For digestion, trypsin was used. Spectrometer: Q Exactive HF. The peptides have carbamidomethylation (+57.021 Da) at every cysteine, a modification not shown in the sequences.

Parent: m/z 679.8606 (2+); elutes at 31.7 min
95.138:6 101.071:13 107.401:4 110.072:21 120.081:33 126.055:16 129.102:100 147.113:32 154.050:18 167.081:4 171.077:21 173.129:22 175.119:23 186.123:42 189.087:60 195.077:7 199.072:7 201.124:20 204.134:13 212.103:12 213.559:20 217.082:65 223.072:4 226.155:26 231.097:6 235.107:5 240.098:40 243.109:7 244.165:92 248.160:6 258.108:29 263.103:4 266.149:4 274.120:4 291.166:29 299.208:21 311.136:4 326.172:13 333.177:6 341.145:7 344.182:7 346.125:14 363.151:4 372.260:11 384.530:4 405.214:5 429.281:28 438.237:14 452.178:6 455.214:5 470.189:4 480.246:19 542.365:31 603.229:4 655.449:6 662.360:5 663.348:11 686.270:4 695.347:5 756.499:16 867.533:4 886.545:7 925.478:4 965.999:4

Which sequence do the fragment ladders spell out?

Precursor (2+) at m/z 679.8606: neutral mass 1357.707 Da.

y ladder (C-terminus first), start = water + proton (19.018):
y1 147.113: +128.095 = K
y2 244.165: +97.052 = P
y3 372.260: +128.095 = K
y4 429.281: +57.021 = G
y5 542.365: +113.084 = L/I
y6 655.449: +113.084 = L/I
y7 756.499: +101.050 = T
Taking the last y ion from MH+ leaves 602.21 = unidentified residues

In the b series, reading runs from the N-terminus and begins at a proton (1.007):
b2 217.082: +216.075 = perhaps D + T, or E + S (order unknown)
b3 346.125: +129.043 = E
b5 603.229: +257.104 = perhaps A + W, or E + Q (order unknown)

Sequence with mass gaps: [216.075]E[257.104]TLLGKPK. L is written for L/I.

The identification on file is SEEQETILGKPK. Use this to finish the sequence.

Gap 216.075 -> SE (216.075)
Gap 257.104 -> QE (257.101)
Peptide mass: 1357.709 Da (calculated).

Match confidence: confident, 99%
Peaks accounted for: [(101.071, "Imm-Q"), (129.102, "y1-H2O"), (147.113, "y1"), (189.087, "a2"), (199.072, "b2-H2O"), (217.082, "b2"), (226.155, "y2-H2O"), (244.165, "y2"), (299.208, "int. LGK"), (326.172, "int. ETI-H2O"), (344.182, "int. ETI"), (346.125, "b3"), (372.260, "y3"), (429.281, "y4"), (542.365, "y5"), (603.229, "b5"), (655.449, "y6"), (756.499, "y7"), (867.533, "y8-H2O")]